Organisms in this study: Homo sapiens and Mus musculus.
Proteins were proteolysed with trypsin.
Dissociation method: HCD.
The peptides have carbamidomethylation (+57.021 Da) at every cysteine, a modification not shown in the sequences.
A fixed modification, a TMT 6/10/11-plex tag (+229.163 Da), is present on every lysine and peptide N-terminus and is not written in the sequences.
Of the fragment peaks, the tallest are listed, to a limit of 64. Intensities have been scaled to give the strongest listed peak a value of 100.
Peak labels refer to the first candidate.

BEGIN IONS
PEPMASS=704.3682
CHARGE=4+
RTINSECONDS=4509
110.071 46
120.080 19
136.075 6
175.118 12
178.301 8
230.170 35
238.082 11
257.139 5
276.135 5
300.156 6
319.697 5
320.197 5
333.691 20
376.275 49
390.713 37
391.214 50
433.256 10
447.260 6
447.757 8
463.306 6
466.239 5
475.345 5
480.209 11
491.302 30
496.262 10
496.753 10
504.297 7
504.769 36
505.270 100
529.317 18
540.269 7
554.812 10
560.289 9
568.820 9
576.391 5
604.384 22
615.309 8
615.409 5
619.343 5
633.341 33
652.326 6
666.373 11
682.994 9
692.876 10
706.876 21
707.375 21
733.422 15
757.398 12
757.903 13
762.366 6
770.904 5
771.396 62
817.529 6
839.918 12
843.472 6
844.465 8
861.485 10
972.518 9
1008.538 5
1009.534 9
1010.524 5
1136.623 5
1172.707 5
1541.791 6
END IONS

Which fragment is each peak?
110.071 (imm. H), 120.080 (imm. F), 136.075 (imm. Y), 230.170 (whole tag), 376.275 (y1), 491.302 (y2), 504.297 (b4²⁺), 560.289 (b9³⁺), 568.820 (b5²⁺), 604.384 (y3), 633.341 (b6²⁺), 706.876 (b7²⁺), 707.375 (b7²⁺ 13C), 733.422 (y4), 771.396 (b8²⁺), 839.918 (b9²⁺), 843.472 (y5-H2O), 844.465 (y5-NH3), 861.485 (y5), 972.518 (y6-NH3), 1136.623 (b5), 1541.791 (b8)

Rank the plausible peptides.
EKYQEEFEHFQQELDK
Probability correct: 99%

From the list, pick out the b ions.
b4, b5, b6, b7, b8 and b9.